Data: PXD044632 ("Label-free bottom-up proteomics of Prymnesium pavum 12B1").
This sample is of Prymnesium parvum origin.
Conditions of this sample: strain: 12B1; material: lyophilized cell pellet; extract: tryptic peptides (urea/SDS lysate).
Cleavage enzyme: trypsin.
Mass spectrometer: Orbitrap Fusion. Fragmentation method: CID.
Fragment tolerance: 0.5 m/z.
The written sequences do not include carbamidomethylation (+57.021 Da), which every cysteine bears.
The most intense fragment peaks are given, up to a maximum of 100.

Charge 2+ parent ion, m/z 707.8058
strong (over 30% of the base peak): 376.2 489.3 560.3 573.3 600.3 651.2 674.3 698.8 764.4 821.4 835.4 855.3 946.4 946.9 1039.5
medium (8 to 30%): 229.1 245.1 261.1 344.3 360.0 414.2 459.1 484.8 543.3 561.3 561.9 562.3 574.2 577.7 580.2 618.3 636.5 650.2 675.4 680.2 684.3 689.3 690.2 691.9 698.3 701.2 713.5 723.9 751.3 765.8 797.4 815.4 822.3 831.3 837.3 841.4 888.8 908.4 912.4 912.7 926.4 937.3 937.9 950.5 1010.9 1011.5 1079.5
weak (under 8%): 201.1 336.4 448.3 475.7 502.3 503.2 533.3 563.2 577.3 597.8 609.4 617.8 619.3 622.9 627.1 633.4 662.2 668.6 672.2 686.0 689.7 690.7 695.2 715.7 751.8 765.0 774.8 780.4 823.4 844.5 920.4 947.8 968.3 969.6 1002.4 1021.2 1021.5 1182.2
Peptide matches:
1) GYDEDAGFAIN[+0.9840]GGK | 0.98
PTMs: deamidation on N11
Calculated mass: 1413.6048 Da
Mass error: -5.5 ppm
Share of listed intensity explained: 37%
Bonds covered: 9 of 13
Marked peaks:
ion	m/z
y4	376.2
y8	764.4
b10	1039.5
y6	560.3
prec-H2O++	698.8
b6	651.2
b8	855.3
y9	835.4
y5	489.3
y10	950.5
y6 isotope	561.3
b9	926.4
b5	580.2
b8-H2O	837.3
a10	1011.5
b9-H2O	908.4
y3	261.1
y6-NH3	543.3
y11	1079.5
b10-H2O	1021.5
y12++	597.8
b6-H2O	633.4